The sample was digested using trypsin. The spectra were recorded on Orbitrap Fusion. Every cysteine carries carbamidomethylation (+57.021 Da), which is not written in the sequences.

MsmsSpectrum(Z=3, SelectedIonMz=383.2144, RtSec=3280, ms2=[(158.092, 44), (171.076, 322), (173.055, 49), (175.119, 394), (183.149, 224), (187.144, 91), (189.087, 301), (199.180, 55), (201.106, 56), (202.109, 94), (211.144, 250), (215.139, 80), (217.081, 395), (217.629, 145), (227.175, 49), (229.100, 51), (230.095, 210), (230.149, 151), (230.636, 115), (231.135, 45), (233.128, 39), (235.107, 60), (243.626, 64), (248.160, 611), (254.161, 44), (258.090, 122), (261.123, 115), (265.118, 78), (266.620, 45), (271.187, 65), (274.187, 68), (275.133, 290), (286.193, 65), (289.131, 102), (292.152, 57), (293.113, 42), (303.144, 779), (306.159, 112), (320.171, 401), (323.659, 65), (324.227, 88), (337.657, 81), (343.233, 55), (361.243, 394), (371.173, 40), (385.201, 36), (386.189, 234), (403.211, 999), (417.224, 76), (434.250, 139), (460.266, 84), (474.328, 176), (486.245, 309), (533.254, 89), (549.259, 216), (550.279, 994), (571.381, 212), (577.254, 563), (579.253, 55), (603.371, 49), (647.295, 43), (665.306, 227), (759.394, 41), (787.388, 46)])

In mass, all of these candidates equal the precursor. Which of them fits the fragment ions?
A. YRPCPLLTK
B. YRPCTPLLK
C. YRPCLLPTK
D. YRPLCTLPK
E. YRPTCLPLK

A.

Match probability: 99%
Ions assigned: y2 248.16; y3 361.24; y4 474.33; y5 571.38; y5^2+ 286.19; b2 320.17; b3 417.22; b4 577.25; b4^2+ 289.13; b5^2+ 337.66; b6 787.39; y2-H2O 230.15; y2-NH3 231.14; y3-H2O 343.23; b2-NH3 303.14; a4 549.26; a6 759.39; internal-PLL 324.23; internal-CPL 371.17